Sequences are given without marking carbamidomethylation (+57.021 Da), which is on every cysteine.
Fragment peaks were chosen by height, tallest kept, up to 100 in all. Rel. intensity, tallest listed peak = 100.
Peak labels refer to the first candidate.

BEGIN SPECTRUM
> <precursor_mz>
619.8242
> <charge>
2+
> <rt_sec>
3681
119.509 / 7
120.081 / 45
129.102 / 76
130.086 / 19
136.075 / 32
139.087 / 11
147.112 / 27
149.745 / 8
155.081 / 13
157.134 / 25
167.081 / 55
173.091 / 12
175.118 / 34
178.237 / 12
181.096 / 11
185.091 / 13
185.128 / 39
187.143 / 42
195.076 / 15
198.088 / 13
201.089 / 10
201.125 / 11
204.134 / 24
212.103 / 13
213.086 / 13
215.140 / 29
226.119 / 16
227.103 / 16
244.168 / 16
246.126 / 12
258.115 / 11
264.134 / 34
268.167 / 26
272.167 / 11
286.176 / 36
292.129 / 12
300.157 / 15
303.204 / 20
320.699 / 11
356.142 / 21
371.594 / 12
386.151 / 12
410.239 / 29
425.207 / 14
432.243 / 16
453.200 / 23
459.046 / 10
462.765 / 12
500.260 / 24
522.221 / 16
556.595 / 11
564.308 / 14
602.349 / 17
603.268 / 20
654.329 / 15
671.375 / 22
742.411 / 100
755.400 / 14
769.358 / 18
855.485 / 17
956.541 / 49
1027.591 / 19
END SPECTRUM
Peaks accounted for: 147.112 -> y1 +K, 204.134 -> y2 +G, 303.204 -> y3 +V, 432.243 -> y4 +E, 602.349 -> y6 +GL, 185.128 -> b2 +IA, 286.176 -> b3 +T, 129.102 -> y1-H2O, 130.086 -> y1-NH3, 671.375 -> y7-H3PO4, 742.411 -> y8-H3PO4, 855.485 -> y9-H3PO4, 956.541 -> y10-H3PO4, 268.167 -> b3-H2O, 157.134 -> a2, 300.157 -> internal GLE
Candidate sequences:
* IATLAS[Phospho]GLEVGK (99%)
Monoisotopic mass: 1237.6319 Da
Explained intensity: 39%
Precursor neutral mass: 1237.634 Da

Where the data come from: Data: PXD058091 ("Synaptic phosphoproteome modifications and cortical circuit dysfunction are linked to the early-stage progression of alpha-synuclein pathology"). The sample is from Mus musculus. Sample details: strain: C57; material: sensorimotor cortex homogenate; treatment: alpha-synuclein preformed fibrils; time: 3 months post-injection; extract: phosphopeptide enrichment (PolyMAC). The protein sample was treated with trypsin for digestion. MS2 spectra: HCD, acquired on Orbitrap Fusion Lumos.